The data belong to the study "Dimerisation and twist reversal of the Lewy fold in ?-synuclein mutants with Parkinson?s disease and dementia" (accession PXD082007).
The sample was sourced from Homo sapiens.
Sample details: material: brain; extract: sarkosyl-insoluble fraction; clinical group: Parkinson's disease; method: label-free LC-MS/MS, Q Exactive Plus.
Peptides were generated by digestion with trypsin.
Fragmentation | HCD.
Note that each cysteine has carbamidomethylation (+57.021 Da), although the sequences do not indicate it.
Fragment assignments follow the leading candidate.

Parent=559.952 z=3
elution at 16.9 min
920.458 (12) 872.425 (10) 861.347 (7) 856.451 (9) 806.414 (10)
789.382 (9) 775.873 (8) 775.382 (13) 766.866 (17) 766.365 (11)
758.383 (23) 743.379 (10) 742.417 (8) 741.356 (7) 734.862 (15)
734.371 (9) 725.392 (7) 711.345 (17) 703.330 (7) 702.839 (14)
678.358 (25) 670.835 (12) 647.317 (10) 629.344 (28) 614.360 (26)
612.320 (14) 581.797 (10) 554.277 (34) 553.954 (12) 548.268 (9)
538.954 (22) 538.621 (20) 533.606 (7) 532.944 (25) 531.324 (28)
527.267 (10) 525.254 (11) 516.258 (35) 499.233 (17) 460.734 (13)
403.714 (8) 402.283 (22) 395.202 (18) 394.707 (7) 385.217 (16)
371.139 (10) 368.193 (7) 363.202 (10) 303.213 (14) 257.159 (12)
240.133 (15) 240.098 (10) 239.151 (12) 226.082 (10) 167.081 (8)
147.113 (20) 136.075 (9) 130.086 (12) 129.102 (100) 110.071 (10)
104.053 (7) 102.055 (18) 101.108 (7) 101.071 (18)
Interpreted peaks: imm(Q) 101.071 | a1 101.108 | imm(E) 102.055 | imm(M) 104.053 | y1-H2O 129.102 | y1-NH3 130.086 | y1 147.113 | b2-H2O 239.151 | b2-NH3 240.133 | b2 257.159 | y2 303.213 | b3-NH3 368.193 | b3 385.217 | y6-H2O^2 394.707 | y6-NH3^2 395.202 | y3 402.283 | y6^2 403.714 | y7^2 460.734 | b4-NH3 499.233 | b4 516.258 | y8^2 525.254 | y4 531.324 | prec-CH4SO^3 538.621 | prec-CH4SO^3+i 538.954 | prec-H2O^3 553.954 | prec-NH3^3 554.277 | y9^2 581.797 | b5-NH3 612.320 | y5-CH4SO 614.360 | b5 629.344 | y10^2 647.317 | y5 678.358 | y11-NH3^2 702.839 | y11^2 711.345 | b6-NH3 741.356 | y6-CH4SO 742.417 | y12-CH4SO^2 743.379 | b6 758.383 | b12^2 766.365 | y12-NH3^2 766.866 | y12^2 775.382 | y6-NH3 789.382 | y6 806.414 | b7 872.425 | y7 920.458
Candidates:
1) KQQMLENQM[Oxidation]EVRK | near certain, 99%
Modified residues: oxidation on M9 | Bond coverage: 12 of 12 | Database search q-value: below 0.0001 | Taxon: Homo sapiens | Measured neutral mass: 1676.834 Da | Residues the ladder does not order: none